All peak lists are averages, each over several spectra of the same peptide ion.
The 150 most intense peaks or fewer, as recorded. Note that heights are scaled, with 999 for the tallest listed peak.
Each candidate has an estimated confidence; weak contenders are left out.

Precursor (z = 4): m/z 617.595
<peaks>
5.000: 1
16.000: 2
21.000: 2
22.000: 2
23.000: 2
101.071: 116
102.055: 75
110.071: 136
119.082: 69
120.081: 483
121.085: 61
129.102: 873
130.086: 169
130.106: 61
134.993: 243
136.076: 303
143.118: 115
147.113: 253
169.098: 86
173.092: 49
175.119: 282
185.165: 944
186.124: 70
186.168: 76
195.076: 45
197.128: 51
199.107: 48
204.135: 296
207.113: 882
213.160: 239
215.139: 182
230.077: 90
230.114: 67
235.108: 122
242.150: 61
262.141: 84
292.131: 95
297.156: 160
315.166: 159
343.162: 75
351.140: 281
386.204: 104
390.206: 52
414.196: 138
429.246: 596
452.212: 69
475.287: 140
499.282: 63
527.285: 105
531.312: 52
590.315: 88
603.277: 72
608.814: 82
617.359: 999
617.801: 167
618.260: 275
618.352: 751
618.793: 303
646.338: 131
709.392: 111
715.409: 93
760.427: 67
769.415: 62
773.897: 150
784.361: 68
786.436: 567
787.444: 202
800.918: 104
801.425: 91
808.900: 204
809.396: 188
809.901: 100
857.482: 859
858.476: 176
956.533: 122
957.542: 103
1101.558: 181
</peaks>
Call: IVGDGIAIKPTGNKM[Oxidation]VAPVDGTIGK
How sure: 90%
Chemical formula: C108H187N29O34S
Monoisotopic mass: 2466.3516 Da
Intensity explained: 42%
Bonds covered: 9 of 24
Protein: PTS system glucose-specific EIIA component (crr, P69783)
Stretches of unproven order: I1-V2, G3-K9, P10-M15, P18-V19, G21-I23
Peak annotations: 185.165 -> a2, 129.102 -> y1-H2O, 857.482 -> y9, 429.246 -> y9²⁺, 786.436 -> y8, 204.135 -> y2, 147.113 -> y1, 213.160 -> b2, 787.444 -> y8 13C, 858.476 -> y9 13C, 130.086 -> y1-NH3, 475.287 -> y5, 956.533 -> y10, 800.918 -> y16²⁺, 957.542 -> y10 13C, 801.425 -> y16²⁺ 13C, 230.077 -> internal-GDG, 590.315 -> y6, 186.168 -> a2 13C, 343.162 -> internal-GDGI, 186.124 -> y2-H2O, 769.415 -> y8-NH3, 242.150 -> internal-GIA, 130.106 -> y1-H2O 13C

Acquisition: The specimen is from Escherichia coli. Ions fragmented via HCD.